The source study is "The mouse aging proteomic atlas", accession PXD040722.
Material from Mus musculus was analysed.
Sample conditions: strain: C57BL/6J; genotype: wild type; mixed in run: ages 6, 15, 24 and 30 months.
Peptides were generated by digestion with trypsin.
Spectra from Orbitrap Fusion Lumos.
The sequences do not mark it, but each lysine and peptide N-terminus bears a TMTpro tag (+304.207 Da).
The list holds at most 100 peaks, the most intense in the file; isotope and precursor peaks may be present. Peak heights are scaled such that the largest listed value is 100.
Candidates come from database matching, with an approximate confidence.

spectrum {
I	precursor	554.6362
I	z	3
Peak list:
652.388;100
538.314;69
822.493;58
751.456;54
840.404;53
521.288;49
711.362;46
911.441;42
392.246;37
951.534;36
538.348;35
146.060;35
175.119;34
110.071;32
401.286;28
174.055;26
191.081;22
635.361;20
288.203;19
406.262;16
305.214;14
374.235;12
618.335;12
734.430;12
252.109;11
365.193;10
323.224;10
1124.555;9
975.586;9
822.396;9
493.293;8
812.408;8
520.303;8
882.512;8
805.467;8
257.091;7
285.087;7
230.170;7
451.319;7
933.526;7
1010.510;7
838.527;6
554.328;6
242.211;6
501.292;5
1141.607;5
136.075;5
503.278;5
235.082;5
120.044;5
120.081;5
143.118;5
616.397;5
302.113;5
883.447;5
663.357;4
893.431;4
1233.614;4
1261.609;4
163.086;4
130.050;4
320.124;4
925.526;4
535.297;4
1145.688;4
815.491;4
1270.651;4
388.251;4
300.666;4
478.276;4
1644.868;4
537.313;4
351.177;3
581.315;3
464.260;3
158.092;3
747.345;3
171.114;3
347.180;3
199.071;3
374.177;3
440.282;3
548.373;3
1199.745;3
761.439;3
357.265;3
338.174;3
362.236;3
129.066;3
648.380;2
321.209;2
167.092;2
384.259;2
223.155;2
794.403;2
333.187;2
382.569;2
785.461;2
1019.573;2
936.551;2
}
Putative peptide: SEW[Trp->Kynurenin]EAVNHLLR
Posterior probability: 90%
Next best: nothing close
Modifications: oxidation to kynurenine on W3; Molecular formula: C67[13C]7H117N19[15N]2O22; Precursor error: +0.6 ppm; Share of listed intensity explained: 67%; Bond coverage: 10 of 10; Source protein: Dystrophin (Dmd, P11531); Location: 2401-2411; Neutral mass: 1660.887 Da
Marked peaks: 652.39 is y5 | 822.49 is y7 | 751.46 is y6 | 840.40 is b4 | 521.29 is b2 | 711.36 is b3 | 911.44 is b5 | 392.25 is b1 | 951.53 is y8 | 538.35 is y4 | 175.12 is y1 | 110.07 is imm(H) | 401.29 is y3 | 635.36 is y5-NH3 | 288.20 is y2 | 305.21 is tag ion | 734.43 is y6-NH3 | 252.11 is int NH | 365.19 is int NHL | 1124.56 is b7 | 822.40 is b4-H2O | 493.29 is a2 | 812.41 is a4 | 805.47 is y7-NH3 | 933.53 is y8-H2O | 1010.51 is b6 | 1141.61 is y9 | 503.28 is b2-H2O | 143.12 is int AV-CO | 302.11 is int EW[Trp->Kynurenin]-H2O | 883.45 is a5 | 893.43 is b5-H2O | 1233.61 is a8 | 1261.61 is b8 | 320.12 is int EW[Trp->Kynurenin] | 1270.65 is y10 | 478.28 is int NHLL | 351.18 is int VNH | 464.26 is int VNHL | 158.09 is y1-NH3 | 171.11 is int AV | 384.26 is y3-NH3